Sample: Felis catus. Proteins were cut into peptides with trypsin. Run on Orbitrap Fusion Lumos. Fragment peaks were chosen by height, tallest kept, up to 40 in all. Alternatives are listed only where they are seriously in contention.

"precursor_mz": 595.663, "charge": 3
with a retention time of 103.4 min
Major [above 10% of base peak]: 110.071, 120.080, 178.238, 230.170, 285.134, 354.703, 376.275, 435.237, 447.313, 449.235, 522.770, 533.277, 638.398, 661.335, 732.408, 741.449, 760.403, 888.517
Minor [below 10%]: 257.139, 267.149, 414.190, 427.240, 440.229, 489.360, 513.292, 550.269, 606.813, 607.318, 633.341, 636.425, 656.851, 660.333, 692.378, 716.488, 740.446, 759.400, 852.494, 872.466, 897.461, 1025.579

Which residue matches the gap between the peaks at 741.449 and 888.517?
The residue matching the gap of 147.068 is phenylalanine (F), residue mass 147.068.

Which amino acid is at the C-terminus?
The residue is lysine (K).

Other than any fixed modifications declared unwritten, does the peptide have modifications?
Yes. Present: a TMT 6/10/11-plex tag on the N-terminus and a TMT 6/10/11-plex tag on K11.

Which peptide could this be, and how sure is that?
(tmt)-TSDQVHFFFAK(tmt)
Estimated probability: 99%

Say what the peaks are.
y1 +K(tmt) (376.275); y2 +A (447.313); y4 +FF (741.449); y5 +F (888.517); y6 +H (1025.579); y6^2 (513.292); b3 +(tmt)-TSD (533.277); b4 +Q (661.335); b5 +V (760.403); b6 +H (897.461); b6^2 (449.235); b7^2 +F (522.770); b6-H2O^2 (440.229); a4 (633.341); a5 (732.408); int. HF-CO (257.139); int. HF (285.134); imm(H) (110.071); imm(F) (120.080); cleaved tag (230.170)

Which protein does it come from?
Serpin family C member 1 (SERPINC1, A0ABI7WBG2), residues 192 to 202.

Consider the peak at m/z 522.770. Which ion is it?
The signal at m/z 522.770 is annotated b7^2: the first 7 residues (TSDQVHF), charge 2+.

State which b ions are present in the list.
b3, b4, b5, b6 and b7.

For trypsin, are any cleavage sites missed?
No site was missed.